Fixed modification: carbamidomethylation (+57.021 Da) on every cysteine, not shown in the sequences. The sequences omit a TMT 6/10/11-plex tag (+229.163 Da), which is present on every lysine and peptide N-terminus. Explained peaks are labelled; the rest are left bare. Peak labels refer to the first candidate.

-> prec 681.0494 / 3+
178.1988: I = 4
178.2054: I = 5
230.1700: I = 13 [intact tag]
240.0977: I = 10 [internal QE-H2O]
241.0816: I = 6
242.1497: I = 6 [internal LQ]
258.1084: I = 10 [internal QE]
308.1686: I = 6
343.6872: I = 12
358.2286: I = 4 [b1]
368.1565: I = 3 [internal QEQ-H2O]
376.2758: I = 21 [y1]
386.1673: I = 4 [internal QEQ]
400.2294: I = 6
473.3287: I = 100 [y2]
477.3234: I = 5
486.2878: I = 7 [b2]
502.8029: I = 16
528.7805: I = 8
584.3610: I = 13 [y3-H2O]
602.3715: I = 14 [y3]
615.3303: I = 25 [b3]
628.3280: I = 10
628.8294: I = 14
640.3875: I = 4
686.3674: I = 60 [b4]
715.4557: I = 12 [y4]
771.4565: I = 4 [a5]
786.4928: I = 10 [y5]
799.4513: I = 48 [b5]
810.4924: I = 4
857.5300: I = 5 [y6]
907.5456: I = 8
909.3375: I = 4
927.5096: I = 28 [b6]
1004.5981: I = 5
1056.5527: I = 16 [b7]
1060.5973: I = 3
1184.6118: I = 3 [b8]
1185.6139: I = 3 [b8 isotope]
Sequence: QQEALQEQAALEPK, 99%
PTMs: only the fixed ones; Molecular formula: C83[13C]8H151N21[15N]2O29; Calculated mass: 2040.1257 Da; Precursor mass error: +0.3 ppm; Explained intensity: 78%; Backbone bonds with an ion: 13 of 13; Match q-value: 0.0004; Source protein: CDK5 regulatory subunit-associated protein 3 (Cdk5rap3, Q99LM2); Protein's organism: Mus musculus; Observed mass: 2040.126 Da; Residues the ladder does not order: none

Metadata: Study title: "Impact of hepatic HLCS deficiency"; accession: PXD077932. Taxonomy: Mus musculus. Experimental condition: run type: fraction series; material: liver; genotype: Hlcs floxed; time: 24 h fasted; tmt mix: eGFP-injected control and iCre-injected Hlcs liver knockout; fraction: 21. Protein cleavage by trypsin. Fragmentation: HCD; instrument: Orbitrap Fusion Lumos.